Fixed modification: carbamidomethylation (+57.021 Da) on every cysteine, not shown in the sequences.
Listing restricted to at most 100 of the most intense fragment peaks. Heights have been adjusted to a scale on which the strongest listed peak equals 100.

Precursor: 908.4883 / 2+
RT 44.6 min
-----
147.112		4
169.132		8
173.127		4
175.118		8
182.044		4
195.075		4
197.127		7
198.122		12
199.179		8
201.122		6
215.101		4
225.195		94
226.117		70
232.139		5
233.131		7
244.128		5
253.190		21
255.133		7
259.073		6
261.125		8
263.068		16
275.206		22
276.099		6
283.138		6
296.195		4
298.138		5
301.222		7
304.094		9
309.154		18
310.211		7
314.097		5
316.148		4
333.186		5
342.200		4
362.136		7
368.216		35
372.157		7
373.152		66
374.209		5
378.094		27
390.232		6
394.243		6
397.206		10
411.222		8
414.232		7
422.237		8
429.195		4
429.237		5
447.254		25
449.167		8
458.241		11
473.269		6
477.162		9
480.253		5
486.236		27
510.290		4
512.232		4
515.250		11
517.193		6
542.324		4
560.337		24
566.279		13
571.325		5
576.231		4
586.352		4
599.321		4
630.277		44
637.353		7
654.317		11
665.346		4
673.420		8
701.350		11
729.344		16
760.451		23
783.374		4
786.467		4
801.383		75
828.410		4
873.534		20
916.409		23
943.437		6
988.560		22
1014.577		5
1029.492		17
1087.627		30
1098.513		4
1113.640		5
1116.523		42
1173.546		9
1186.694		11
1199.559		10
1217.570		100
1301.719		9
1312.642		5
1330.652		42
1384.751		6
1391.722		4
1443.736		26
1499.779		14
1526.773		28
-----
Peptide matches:
1) (+26.02)-LLDM(+15.99)DVVDISIIGDKK [fairly confident]
Monoisotopic mass: 1814.9700 Da
Precursor error: -4.4 ppm
Share of listed intensity explained: 38%
Organism: Flavobacterium johnsoniae
Precursor neutral mass: 1814.962 Da
Residues whose order the peaks leave open: L1-L2
Marked peaks: 147.112 [y1], 275.206 [y2], 390.232 [y3], 447.254 [y4], 560.337 [y5], 673.420 [y6], 760.451 [y7], 873.534 [y8], 988.560 [y9], 1087.627 [y10], 1186.694 [y11], 1301.719 [y12], 253.190 [b2], 368.216 [b3], 515.250 [b4], 630.277 [b5], 729.344 [b6], 828.410 [b7], 943.437 [b8], 542.324 [y5-H2O], 1384.751 [y13-CH4SO], 1499.779 [y14-CH4SO], 566.279 [b5-CH4SO], 665.346 [b6-CH4SO], 225.195 [a2], 701.350 [a6], 298.138 [int DIS-H2O], 316.148 [int DIS], 362.136 [int M(+15.99)DV], 378.094 [int DM(+15.99)D], 414.232 [int IGDK], 429.195 [int DVVD], 477.162 [int DM(+15.99)DV]

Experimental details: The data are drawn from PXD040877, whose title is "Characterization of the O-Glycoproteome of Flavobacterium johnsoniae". The material is from Flavobacterium johnsoniae UW101. The sample: strain: UW101; material: soluble fraction; extract: SDS-PAGE gel bands, trypsin digest. Protein digestion was performed with trypsin. Source instrument: Orbitrap Fusion Lumos.